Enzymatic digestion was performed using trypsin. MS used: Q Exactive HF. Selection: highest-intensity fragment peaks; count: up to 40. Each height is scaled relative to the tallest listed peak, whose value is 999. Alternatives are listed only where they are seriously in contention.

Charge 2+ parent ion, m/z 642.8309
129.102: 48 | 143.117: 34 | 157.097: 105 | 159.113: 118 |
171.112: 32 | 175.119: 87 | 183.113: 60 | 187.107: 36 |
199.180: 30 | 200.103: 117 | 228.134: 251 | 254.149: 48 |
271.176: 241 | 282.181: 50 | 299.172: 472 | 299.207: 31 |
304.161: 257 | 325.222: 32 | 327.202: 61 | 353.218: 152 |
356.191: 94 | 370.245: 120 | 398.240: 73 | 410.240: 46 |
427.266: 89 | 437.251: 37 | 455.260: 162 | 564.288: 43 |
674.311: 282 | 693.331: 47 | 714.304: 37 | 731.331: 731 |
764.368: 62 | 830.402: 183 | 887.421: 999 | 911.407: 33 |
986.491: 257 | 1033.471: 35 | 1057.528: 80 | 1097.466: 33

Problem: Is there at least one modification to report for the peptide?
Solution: No, there is none to report.

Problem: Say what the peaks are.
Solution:
129.102  a(2)+
143.117  internal-AV-CO
157.097  b(2)+
171.112  internal-AV
175.119  y(1)+
200.103  internal-GAA
228.134  b(3)+
254.149  internal-VGP
271.176  a(4)+
299.172  b(4)+
304.161  y(2)+
327.202  internal-AVGV
370.245  a(5)+
398.240  b(5)+
427.266  a(6)+
437.251  b(6)-H2O+
455.260  b(6)+
674.311  y(6)+
714.304  y(7)-NH3+
731.331  y(7)+
830.402  y(8)+
887.421  y(9)+
986.491  y(10)+
1057.528  y(11)+

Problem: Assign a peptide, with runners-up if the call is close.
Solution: VGAAVGVGPGTDER, probability 99%

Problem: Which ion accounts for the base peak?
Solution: The ion y(9)+ gives the peak at m/z 887.421; it corresponds to the last 9 residues (GVGPGTDER), charge 1+.

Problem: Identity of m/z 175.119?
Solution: m/z 175.119 is labelled y(1)+, which refers to the last residue (R), charge 1+.